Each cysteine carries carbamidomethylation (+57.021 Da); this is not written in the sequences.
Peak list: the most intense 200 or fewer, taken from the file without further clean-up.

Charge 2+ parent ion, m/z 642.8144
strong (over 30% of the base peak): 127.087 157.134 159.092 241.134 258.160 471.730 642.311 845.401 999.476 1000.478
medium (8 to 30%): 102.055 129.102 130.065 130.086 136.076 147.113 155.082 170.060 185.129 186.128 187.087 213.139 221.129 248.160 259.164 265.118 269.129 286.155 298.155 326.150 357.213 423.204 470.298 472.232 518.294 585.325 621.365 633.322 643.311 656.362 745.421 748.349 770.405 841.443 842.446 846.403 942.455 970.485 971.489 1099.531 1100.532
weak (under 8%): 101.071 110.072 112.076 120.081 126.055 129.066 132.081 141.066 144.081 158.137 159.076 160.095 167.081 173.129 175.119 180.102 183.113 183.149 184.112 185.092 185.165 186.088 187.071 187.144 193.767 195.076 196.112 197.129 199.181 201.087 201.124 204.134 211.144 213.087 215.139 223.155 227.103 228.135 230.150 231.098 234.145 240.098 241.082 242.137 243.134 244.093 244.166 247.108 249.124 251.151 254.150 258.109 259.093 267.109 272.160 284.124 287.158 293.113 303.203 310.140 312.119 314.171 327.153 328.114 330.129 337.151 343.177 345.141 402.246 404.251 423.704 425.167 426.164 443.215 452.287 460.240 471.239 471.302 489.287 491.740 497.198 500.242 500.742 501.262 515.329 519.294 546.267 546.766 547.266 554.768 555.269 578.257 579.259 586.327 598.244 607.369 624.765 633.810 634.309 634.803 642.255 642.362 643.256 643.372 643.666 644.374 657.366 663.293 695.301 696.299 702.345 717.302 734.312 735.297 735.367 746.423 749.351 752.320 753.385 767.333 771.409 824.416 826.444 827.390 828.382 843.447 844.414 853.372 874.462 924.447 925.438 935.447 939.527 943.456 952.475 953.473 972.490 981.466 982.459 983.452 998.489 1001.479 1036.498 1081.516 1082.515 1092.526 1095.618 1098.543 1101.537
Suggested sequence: WVGPPN(deam)DNGVTK [0.98]
Elemental formula: C57H85N15O19
Mass error: -0.3 ppm
Annotated peaks: 258.16 = a2; 999.48 = y10; 845.40 = y8; 159.09 = immonium W; 127.09 = GP-CO internal; 1000.48 = y10 iso1; 471.73 = y9++; 942.46 = y9; 155.08 = GP internal; 286.16 = b2; 846.40 = y8 iso1; 147.11 = y1; 129.10 = y1-H2O; 748.35 = y7; 633.32 = y6; 472.23 = y9++ iso1; 518.29 = y5; 259.16 = a2 iso1; 248.16 = y2; 423.20 = y8++; 130.09 = y1-NH3; 1098.54 = y11; 943.46 = y9 iso1; 981.47 = y10-H2O; 343.18 = b3; 500.24 = y10++; 1081.52 = y11-NH3; 827.39 = y8-H2O; 1001.48 = y10 iso2; 201.12 = VT internal; 924.45 = y9-H2O; 404.25 = y4; 1082.52 = y11-NH3 iso1; 183.11 = VT-H2O internal; 213.09 = PN(deam) internal; 423.70 = y8++ iso1; 749.35 = y7 iso1; 598.24 = PN(deam)DNGV internal; 310.14 = PPN(deam) internal; 160.10 = immonium W iso1; 230.15 = y2-H2O; 425.17 = PPN(deam)D internal; 173.13 = VT-CO internal; 185.09 = PN(deam)-CO internal; 287.16 = b2 iso1; 328.11 = PN(deam)D internal; 254.15 = VGP internal; 633.81 = precursor-H2O++; 500.74 = y10++ iso1; 767.33 = b7; 501.26 = y5-NH3; 519.29 = y5 iso1

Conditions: Organism: Homo sapiens. Sample conditions: material: saliva; clinical group: healthy; fraction: 8. Ions fragmented via HCD.